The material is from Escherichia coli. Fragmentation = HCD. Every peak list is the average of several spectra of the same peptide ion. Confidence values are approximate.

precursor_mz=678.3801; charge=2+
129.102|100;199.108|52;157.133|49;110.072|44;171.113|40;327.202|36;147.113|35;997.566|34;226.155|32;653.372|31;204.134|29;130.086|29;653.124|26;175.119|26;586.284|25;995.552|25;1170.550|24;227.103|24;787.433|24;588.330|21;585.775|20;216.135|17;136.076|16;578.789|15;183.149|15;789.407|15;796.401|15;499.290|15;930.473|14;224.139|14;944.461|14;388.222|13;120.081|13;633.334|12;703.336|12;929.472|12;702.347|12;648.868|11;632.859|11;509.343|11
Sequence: TPKP(+31.99)IAQALAEGK (confidence 0.99)
PTMs: dioxidation on P4 | Calculated mass: 1354.7456 Da | Intensity explained: 39% | Bonds covered: 6 of 12 | Protein match: DNA-binding protein StpA (stpA, P0ACG1) | Residues: 115-127 | Protein's organism: Escherichia coli | Order not shown by the fragments: T1-P2, P4-I5, A6-Q7, A8-E11
Fragment ions: y1-18 = 129.102; b2 = 199.108; a2 = 171.113; b3 = 327.202; y1 = 147.113; y2 = 204.134; y1-17 = 130.086; y8 = 787.433; y6 = 588.330; y5-18 = 499.290